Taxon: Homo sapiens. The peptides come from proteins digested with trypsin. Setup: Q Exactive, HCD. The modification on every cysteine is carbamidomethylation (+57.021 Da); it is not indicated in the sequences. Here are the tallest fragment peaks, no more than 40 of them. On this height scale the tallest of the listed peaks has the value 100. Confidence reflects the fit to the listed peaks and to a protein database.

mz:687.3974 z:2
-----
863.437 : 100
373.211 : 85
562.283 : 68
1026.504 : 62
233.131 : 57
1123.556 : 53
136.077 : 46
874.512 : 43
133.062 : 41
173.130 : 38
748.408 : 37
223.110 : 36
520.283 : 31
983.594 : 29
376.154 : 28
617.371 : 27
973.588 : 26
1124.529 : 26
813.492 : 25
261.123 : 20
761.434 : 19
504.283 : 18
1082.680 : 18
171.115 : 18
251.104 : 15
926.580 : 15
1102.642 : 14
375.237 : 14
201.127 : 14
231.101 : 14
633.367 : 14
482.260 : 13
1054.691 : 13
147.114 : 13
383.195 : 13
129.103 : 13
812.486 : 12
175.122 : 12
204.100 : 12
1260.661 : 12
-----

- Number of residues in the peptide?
  Peptide length = 12 residues.

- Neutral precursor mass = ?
  Using (m/z − 1.00728) × 2, the mass is 1372.780 Da.

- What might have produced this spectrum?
  LGTEVIQLFPEK, probability 99%

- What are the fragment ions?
  373.211 = y3, 874.512 = y7, 520.283 = y4, 973.588 = y8, 761.434 = y6, 171.115 = b2, 1102.642 = y9, 633.367 = y5, 482.260 = b5-H2O, 147.114 = y1, 383.195 = b4-H2O, 129.103 = y1-H2O

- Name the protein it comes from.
  Apoptosis-inducing factor 1, mitochondrial (AIFM1, O95831), residues 326 to 337.

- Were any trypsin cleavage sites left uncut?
  The peptide contains none.